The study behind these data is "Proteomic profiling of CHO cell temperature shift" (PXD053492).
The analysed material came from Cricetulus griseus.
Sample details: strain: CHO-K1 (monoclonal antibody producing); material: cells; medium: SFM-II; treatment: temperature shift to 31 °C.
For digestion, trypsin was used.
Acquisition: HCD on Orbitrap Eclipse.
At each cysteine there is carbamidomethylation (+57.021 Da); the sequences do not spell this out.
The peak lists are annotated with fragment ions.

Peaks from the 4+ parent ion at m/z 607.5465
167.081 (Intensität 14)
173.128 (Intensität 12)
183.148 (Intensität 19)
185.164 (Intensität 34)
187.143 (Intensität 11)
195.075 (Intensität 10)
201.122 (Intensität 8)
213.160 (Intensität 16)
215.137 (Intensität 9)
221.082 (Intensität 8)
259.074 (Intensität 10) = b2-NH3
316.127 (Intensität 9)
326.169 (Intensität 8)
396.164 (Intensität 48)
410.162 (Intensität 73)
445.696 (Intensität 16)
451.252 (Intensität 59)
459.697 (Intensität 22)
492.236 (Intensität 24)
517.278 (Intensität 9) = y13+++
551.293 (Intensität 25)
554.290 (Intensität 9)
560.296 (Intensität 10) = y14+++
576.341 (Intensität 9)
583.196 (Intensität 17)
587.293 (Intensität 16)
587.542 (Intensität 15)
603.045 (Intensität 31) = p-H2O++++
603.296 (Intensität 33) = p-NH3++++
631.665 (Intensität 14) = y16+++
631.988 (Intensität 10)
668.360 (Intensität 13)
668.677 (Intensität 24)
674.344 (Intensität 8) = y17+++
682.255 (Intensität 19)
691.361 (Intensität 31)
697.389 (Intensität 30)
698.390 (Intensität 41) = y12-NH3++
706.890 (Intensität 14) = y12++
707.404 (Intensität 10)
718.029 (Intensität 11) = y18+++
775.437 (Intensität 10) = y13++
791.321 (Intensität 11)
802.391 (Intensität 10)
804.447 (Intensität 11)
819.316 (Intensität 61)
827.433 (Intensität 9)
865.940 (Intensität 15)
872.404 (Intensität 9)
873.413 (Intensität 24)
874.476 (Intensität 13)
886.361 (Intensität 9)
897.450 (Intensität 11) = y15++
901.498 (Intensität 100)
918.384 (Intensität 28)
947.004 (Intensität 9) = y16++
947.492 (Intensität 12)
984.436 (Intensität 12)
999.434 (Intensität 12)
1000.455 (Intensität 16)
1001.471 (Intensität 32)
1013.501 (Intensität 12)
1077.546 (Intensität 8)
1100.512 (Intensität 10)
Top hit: QM(+15.99)MQVDEHARPQTTLEQLQK
Confidence in the match: more likely than not, 70%
Close rivals: QMM(+15.99)QVDEHARPQTTLEQLQK (less likely, 15%)
These differ only in where the modification sits.
Precursor neutral mass: 2426.157 Da